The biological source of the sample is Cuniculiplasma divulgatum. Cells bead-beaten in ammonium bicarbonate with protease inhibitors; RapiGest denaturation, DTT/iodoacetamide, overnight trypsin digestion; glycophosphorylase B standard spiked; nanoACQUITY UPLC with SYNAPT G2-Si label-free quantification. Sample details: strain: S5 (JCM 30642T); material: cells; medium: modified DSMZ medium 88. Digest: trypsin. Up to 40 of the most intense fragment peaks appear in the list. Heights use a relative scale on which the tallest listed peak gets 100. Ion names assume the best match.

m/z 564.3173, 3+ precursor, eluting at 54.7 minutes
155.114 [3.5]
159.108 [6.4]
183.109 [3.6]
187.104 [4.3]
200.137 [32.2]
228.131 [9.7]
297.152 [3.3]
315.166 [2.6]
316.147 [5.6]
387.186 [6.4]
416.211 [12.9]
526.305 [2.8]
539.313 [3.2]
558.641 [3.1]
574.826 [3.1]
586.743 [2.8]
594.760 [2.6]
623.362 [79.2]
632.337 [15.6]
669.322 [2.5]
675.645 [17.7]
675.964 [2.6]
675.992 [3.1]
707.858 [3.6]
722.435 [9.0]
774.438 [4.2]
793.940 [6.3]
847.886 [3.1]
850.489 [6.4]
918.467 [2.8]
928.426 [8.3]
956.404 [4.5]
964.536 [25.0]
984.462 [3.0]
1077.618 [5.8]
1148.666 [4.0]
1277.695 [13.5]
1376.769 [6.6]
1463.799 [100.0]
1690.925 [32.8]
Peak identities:
526.305 → y4
623.362 → y5 +P
722.435 → y6 +V
850.489 → y7 +Q
964.536 → y8 +N
1077.618 → y9 +I
539.313 → y9++
1148.666 → y10 +A
574.826 → y10++
1277.695 → y11 +E
1376.769 → y12 +V
1463.799 → y13 +S
228.131 → b2 +NI
315.166 → b3 +S
297.152 → b3-H2O
200.137 → a2
558.641 → precursor-NH3+++
1690.925 → precursor
387.186 → internal-SVEA
Peptide matches:
* NISVEAINQVPTHLR: 90%
Modified residues: none | Elemental formula: C73H123N23O23 | Cleavages seen: 10 of 14 | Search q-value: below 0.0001